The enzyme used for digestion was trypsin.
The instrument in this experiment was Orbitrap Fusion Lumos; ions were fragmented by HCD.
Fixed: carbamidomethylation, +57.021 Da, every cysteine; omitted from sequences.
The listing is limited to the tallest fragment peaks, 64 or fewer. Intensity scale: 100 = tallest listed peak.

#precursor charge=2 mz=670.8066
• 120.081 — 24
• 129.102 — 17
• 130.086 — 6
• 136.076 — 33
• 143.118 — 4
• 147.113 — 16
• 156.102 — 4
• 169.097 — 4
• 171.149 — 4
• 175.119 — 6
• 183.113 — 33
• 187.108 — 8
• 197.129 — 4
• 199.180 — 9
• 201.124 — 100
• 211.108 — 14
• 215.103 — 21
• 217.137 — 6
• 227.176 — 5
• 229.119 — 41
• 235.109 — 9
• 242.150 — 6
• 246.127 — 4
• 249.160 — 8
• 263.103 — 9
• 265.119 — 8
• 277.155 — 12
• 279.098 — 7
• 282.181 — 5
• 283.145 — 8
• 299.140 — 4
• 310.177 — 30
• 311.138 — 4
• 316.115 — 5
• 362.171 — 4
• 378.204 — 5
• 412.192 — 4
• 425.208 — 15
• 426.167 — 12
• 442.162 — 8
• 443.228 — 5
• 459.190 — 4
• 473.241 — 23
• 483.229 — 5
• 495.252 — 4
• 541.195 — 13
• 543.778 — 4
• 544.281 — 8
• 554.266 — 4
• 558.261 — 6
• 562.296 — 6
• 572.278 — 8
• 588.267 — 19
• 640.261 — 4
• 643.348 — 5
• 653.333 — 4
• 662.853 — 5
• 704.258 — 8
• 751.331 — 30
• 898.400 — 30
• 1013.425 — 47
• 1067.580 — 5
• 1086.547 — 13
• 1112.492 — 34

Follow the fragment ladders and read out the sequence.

The uncharged mass of the precursor at m/z 670.8066 (2+) is 1339.599 Da.

Series: y; read from: C-terminus; start: water plus a proton (19.018):
y1 147.113: +128.095 = K
y2 310.177: +163.064 = Y
y3 473.241: +163.064 = Y
y4 588.267: +115.026 = D
y5 751.331: +163.064 = Y
y6 898.400: +147.069 = F
y7 1013.425: +115.025 = D
y8 1112.492: +99.067 = V
What remains between the final y ion and the whole peptide (MH+)? 228.11 = a gap consistent with D + L/I, or E + V

Putting the steps together: [gap 228.11]VDFYDYYK. This is not a full sequence.

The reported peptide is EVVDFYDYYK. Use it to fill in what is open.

228.11: EV, 228.111 by calculation
Calculated mass 1339.597 Da; observed 1339.599 Da.

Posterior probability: 99%
Marked peaks:
147.113 y1+
310.177 y2+
473.241 y3+
588.267 y4+
751.331 y5+
898.400 y6+
1013.425 y7+
1112.492 y8+
229.119 b2+
129.102 y1-H2O+
130.086 y1-NH3+
211.108 b2-H2O+
425.208 b4-H2O+
572.278 b5-H2O+
201.124 a2+
187.108 int VD-CO
215.103 int VD
235.109 int DF-CO
263.103 int DF
279.098 int YD
283.145 int FY-CO
311.138 int FY
362.171 int VDF
426.167 int DFY
442.162 int YDY
541.195 int DFYD
120.081 imm. F
136.076 imm. Y